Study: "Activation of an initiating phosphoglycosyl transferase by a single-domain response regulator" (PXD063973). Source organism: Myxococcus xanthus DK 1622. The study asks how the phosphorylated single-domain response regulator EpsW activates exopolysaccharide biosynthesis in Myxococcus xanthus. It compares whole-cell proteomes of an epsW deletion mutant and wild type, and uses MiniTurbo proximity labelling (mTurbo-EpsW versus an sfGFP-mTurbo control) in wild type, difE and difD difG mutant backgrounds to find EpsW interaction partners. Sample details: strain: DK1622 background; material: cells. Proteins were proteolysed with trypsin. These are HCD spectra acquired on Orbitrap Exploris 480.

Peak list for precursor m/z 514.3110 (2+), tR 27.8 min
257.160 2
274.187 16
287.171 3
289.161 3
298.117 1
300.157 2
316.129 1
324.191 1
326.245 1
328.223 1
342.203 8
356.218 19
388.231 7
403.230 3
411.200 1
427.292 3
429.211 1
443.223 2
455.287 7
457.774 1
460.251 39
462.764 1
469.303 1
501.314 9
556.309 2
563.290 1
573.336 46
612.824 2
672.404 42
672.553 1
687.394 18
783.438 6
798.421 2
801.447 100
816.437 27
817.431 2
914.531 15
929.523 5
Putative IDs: {"LLEVLGEVR": "high, 99%"}
Calculated mass: 1026.6073 Da | Share of listed intensity explained: 76% | Bonds covered: 7 of 8 | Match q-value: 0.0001 | Source protein: Polyketide synthase type I (MXAN_4529, Q1D3S6) | Protein positions: 1210-1218 | Stretches of unproven order: V8-R9
Matched peaks:
274.187  y2
403.230  y3
460.251  y4
573.336  y5
287.171  y5++
672.404  y6
801.447  y7
914.531  y8
356.218  b3
455.287  b4
257.160  y2-NH3
443.223  y4-NH3
556.309  y5-NH3
783.438  y7-H2O
328.223  a3
427.292  a4
300.157  int LGE
Apparently also in the isolation window: VLEWIVNR (2+, m/z 514.80): y2 289.161, b3 342.203, y3 388.231, y4 501.314, y5 687.394, y6 816.437, y7 929.523